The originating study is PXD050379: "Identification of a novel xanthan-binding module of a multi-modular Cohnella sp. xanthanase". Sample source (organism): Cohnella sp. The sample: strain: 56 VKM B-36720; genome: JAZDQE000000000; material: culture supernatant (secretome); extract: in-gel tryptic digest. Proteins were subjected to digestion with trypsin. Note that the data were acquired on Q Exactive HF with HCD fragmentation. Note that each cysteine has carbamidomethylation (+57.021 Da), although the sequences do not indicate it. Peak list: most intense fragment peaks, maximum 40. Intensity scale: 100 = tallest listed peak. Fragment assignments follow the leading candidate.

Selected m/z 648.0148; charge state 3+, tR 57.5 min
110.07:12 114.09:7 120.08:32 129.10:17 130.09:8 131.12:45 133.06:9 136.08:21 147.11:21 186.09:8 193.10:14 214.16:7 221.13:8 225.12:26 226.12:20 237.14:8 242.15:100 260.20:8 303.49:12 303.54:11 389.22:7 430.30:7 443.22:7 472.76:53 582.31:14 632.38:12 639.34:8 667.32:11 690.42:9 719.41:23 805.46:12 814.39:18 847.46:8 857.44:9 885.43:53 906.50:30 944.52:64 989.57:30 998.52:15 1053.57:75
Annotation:
H immonium	110.07
F immonium	120.08
y1-H2O	129.10
y1-NH3	130.09
y1	147.11
internal PQ	226.12
b2	237.14
b8++	443.22
y8++	472.76
y5	632.38
b6	667.32
y6	719.41
b7	814.39
y7	847.46
b8	885.43
y8	944.52
b9	998.52
Leading candidate: VHPGEFFALPQSPQLFK - 99%
PTMs: none
Formula: C94H136N22O23
Intensity explained: 45%
Bond coverage: 9 of 16
Looks chimeric with: LQFTDLM[Oxidation]GIIK (2+, m/z 647.86): b2 242.15, y2 260.20, b3 389.22, y4 430.30, y6 690.42, y8 906.50, y9 1053.57